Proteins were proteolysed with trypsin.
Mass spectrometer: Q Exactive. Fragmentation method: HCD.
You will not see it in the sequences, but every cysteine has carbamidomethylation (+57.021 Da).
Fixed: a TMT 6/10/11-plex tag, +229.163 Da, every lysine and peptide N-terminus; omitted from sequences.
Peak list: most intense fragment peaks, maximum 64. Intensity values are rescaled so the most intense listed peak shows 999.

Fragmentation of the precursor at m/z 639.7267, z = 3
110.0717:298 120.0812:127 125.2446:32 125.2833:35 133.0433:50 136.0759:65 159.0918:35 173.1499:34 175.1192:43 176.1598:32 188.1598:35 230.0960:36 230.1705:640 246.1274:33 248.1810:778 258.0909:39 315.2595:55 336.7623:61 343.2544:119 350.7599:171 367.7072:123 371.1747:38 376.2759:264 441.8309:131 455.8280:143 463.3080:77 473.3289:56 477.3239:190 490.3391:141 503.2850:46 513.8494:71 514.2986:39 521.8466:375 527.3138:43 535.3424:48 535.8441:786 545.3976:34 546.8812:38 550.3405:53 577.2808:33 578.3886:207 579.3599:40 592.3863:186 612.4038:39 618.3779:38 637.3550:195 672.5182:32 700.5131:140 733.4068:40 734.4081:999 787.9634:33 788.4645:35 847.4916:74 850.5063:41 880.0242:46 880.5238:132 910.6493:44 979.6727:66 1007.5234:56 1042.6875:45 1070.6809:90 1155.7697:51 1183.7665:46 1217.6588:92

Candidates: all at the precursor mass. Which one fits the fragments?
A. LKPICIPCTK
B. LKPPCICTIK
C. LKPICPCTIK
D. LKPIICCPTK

Final answer: A, LKPICIPCTK.

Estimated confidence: confident
What each peak is: immonium C(cam) at 133.0433, int(PC-CO) at 230.0960, tag ion at 230.1705, int(PC) at 258.0909, a1 at 315.2595, b1 at 343.2544, b2 2+ at 350.7599, y4 2+ at 367.7072, int(PIC) at 371.1747, y1 at 376.2759, b4 2+ at 455.8280, y2 at 477.3239, b5 2+ at 535.8441, b6 2+ at 592.3863, y3 at 637.3550, a2 at 672.5182, b2 at 700.5131, y4 at 734.4081, y9 2+ at 787.9634, y9 2+ 13C at 788.4645, y5 at 847.4916, b4 at 910.6493, y6 at 1007.5234, a5 at 1042.6875, b5 at 1070.6809, a6 at 1155.7697, b6 at 1183.7665, y8 at 1217.6588